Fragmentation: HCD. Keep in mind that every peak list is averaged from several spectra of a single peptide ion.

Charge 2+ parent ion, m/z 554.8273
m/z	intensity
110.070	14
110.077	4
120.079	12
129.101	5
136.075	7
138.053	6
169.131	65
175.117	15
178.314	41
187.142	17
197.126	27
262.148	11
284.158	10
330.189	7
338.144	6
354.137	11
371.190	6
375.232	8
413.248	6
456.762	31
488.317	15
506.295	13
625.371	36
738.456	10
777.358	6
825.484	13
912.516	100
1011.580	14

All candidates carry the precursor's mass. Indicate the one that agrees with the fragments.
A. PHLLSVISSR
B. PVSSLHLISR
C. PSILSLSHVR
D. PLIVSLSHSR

B fits best.

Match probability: 99%
Peak assignments: imm H at 110.070, a2 at 169.131, y1 at 175.117, b2 at 197.126, y2 at 262.148, b3 at 284.158, b4 at 371.190, y3 at 375.232, y7++ at 413.248, y8++ at 456.762, y4 at 488.317, y9++ at 506.295, y5 at 625.371, y6 at 738.456, y7 at 825.484, y8 at 912.516, y9 at 1011.580